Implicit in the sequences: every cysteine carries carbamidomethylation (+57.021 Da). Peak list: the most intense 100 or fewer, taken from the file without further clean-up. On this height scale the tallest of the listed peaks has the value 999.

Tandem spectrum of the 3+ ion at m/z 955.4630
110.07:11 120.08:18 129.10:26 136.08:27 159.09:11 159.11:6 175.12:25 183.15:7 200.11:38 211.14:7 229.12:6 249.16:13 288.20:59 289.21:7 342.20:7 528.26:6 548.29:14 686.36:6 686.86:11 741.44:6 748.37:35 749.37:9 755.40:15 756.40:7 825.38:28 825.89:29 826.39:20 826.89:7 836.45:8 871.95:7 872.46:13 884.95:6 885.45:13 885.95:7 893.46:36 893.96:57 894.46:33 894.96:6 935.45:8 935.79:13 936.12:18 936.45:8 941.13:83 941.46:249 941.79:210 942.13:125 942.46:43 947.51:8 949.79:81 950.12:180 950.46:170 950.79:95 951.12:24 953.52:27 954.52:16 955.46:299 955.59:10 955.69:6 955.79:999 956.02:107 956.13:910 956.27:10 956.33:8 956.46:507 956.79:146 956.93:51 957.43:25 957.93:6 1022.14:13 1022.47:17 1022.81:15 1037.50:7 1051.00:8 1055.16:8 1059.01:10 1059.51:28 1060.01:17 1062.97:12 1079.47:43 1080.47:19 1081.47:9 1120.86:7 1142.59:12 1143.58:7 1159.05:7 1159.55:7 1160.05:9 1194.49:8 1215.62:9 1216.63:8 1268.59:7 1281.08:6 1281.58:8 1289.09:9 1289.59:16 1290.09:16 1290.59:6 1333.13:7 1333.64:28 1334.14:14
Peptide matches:
1. [Carbamyl]-RPLFLAPDFDRWLDESDAEMELR (confidence 99%)
Elemental formula: C127H190N34O40S
Precursor mass error: +2.5 ppm
Protein: Very-long-chain (3R)-3-hydroxyacyl-CoA dehydratase 3 (HACD3, Q9P035)
Species: Homo sapiens
Observed mass: 2863.367 Da
Assignments:
120.08,Imm-F
159.09,Imm-W
175.12,y1
200.11,b1
288.20,y2
289.21,y2 13C
548.29,y4
686.36,b11++
741.44,b6
748.37,y6
749.37,y6 13C
825.38,y13++
825.89,y13++ 13C
826.39,y13++ 13C2
826.89,y13++ 13C3
884.95,b14-NH3++
893.46,b14++
893.96,b14++ 13C
894.46,b14++ 13C2
894.96,b14++ 13C3
949.79,prec-NH3+++
950.12,prec-NH3+++ 13C
950.46,prec-NH3+++ 13C2
950.79,prec-NH3+++ 13C3
953.52,b8
954.52,b8 13C
955.46,prec+++
1059.01,b17++
1079.47,y9
1080.47,y9 13C
1081.47,y9 13C2
1159.05,b19++
1159.55,b19++ 13C
1160.05,b19++ 13C2
1194.49,y10
1215.62,b10
1289.09,b21++
1289.59,b21++ 13C
1290.09,b21++ 13C2
1290.59,b21++ 13C3
1333.13,y22++

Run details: Organism of origin: Homo sapiens. Conditions of this sample: clinical group: histologically normal; time: fetal; material: ovary; extract: basic reversed-phase peptide fractionation; method: basic reversed-phase fractionation, LTQ Orbitrap Velos; fraction: 13. The protease here was trypsin. These are HCD spectra.